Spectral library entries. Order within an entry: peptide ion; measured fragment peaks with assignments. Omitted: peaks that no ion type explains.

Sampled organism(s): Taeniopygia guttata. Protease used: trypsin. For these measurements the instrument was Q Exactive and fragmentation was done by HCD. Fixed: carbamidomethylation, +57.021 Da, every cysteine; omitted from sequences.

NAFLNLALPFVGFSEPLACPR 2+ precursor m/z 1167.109
(175.119, 0.03) [y1]
(186.087, 0.04) [b2]
(228.134, 0.05) [int. LN]
(272.171, 0.04) [y2]
(299.171, 0.05) [int. NLA]
(333.155, 0.15) [b3]
(341.218, 0.03) [int. LNL]
(375.202, 0.04) [int. FLN]
(401.218, 0.04) [int. PFVG]
(412.258, 0.03) [int. LNLA]
(429.212, 0.02) [b4-NH3]
(432.202, 0.04) [y3]
(543.253, 0.05) [b5-NH3]
(656.339, 0.07) [b6-NH3]
(673.365, 0.09) [b6]
(713.376, 0.14) [y6]
(727.377, 0.12) [b7-NH3]
(744.403, 0.08) [b7]
(840.464, 0.06) [b8-NH3]
(842.417, 0.02) [y7]
(857.487, 0.05) [b8]
(929.450, 0.04) [y8]
(1076.522, 0.03) [y9]
(1133.541, 0.17) [y10]
(1232.611, 0.04) [y11]
(1379.674, 0.03) [y12]
(1459.706, 0.02) [y13-NH3]
(1476.732, 1.00) [y13]
(1589.813, 0.20) [y14]
(1660.850, 0.17) [y15]
(1773.939, 0.04) [y16]
(1887.985, 0.05) [y17]
Confidence: 0.99

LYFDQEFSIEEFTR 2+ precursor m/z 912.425
(136.076, 0.84) [Y immonium]
(173.129, 0.05) [int. SI-CO]
(175.119, 0.24) [y1]
(201.123, 0.07) [int. SI]
(215.139, 0.04) [int. IE-CO]
(216.098, 0.04) [int. DQ-CO]
(235.107, 0.08) [int. FS]
(243.134, 0.06) [int. IE]
(244.092, 0.10) [int. DQ]
(249.160, 1.00) [a2]
(258.108, 0.10) [int. QE]
(263.103, 0.13) [int. FD]
(276.167, 0.10) [y2]
(277.154, 0.56) [b2]
(283.143, 0.11) [int. YF-CO]
(311.138, 0.07) [int. YF]
(373.135, 0.08) [int. DQE]
(391.160, 0.15) [int. FDQ]
(423.235, 0.17) [y3]
(424.228, 0.06) [b3]
(539.248, 0.06) [b4]
(552.277, 0.21) [y4]
(681.320, 0.34) [y5]
(794.404, 0.20) [y6]
(881.435, 0.62) [y7]
(1028.504, 0.81) [y8]
(1157.547, 0.46) [y9]
(1267.602, 0.05) [y10-H2O]
(1268.579, 0.16) [y10-NH3]
(1285.606, 0.30) [y10]
(1383.619, 0.04) [b11-H2O]
(1400.631, 0.45) [y11]
(1547.700, 0.41) [y12]
Confidence: 0.99

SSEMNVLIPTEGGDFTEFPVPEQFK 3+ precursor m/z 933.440
(197.128, 0.07) [int. PV]
(199.108, 0.08) [int. PT]
(199.180, 0.13) [int. LI-CO]
(213.159, 0.05) [int. VL]
(214.119, 0.06) [int. NV]
(227.102, 0.06) [int. PE]
(227.175, 0.21) [int. LI]
(246.090, 0.05) [int. MN]
(294.179, 0.07) [y2]
(304.114, 0.05) [b3]
(310.141, 0.07) [int. PTE-H2O]
(327.203, 0.06) [int. NVL]
(328.149, 0.05) [int. PTE]
(345.159, 0.06) [int. MNV]
(355.161, 0.19) [int. PEQ]
(404.228, 0.05) [y3-H2O]
(405.213, 0.05) [y3-NH3]
(422.241, 0.08) [y3]
(502.231, 0.06) [int. PEQF]
(532.172, 0.05) [b5-NH3]
(551.275, 0.05) [y4]
(557.219, 0.18) [int. PTEGGD]
(630.252, 0.05) [b6-H2O]
(648.341, 1.00) [y5]
(743.336, 0.06) [b7-H2O]
(744.324, 0.11) [b7-NH3]
(747.396, 0.06) [y6]
(761.348, 0.15) [b7]
(844.457, 0.62) [y7]
(856.431, 0.05) [b8-H2O]
(857.413, 0.07) [b8-NH3]
(874.433, 0.12) [b8]
(962.951, 0.14) [y17 2+]
(991.524, 0.29) [y8]
(1120.567, 0.10) [y9]
(1221.614, 0.12) [y10]
(1368.675, 0.06) [y11]
(1597.752, 0.08) [y14]
Confidence: 0.90

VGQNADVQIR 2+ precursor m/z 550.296
(84.045, 0.35) [Q-NH3 immonium]
(101.071, 1.00) [Q immonium]
(129.102, 0.26) [a2]
(157.097, 0.32) [b2]
(175.118, 0.33) [y1]
(186.087, 0.32) [int. GQ]
(228.135, 0.13) [int. VQ]
(285.155, 0.13) [b3]
(288.204, 0.11) [y2]
(416.260, 0.33) [y3]
(515.329, 0.63) [y4]
(630.355, 0.59) [y5]
(701.396, 0.42) [y6]
(815.436, 0.80) [y7]
(983.499, 0.08) [y9-NH3]
(1000.512, 0.34) [y9]
Confidence: 0.99

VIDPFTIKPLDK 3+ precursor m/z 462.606
(120.081, 0.52) [F immonium]
(129.102, 0.44) [y1-H2O]
(130.086, 0.25) [y1-NH3]
(147.113, 0.30) [y1]
(185.165, 1.00) [a2]
(213.159, 0.36) [b2]
(262.140, 0.04) [y2]
(472.277, 0.32) [y4]
(600.372, 0.06) [y5]
(713.455, 0.05) [y6]
(814.503, 0.16) [y7]
(961.565, 0.10) [y8]
Confidence: 0.99

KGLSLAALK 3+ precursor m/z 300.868
(84.081, 0.30) [K-NH3 immonium]
(86.097, 1.00) [L/I immonium]
(129.103, 0.21) [y1-H2O]
(130.086, 0.10) [y1-NH3]
(147.112, 0.24) [y1]
(169.097, 0.06) [b2-NH3]
(186.123, 0.04) [b2]
(256.165, 0.04) [int. LAA]
(260.196, 0.04) [y2]
(331.234, 0.10) [y3]
(368.228, 0.13) [b4-H2O]
(386.240, 0.05) [b4]
(402.268, 0.12) [y4]
(499.320, 0.03) [b5]
Confidence: 0.99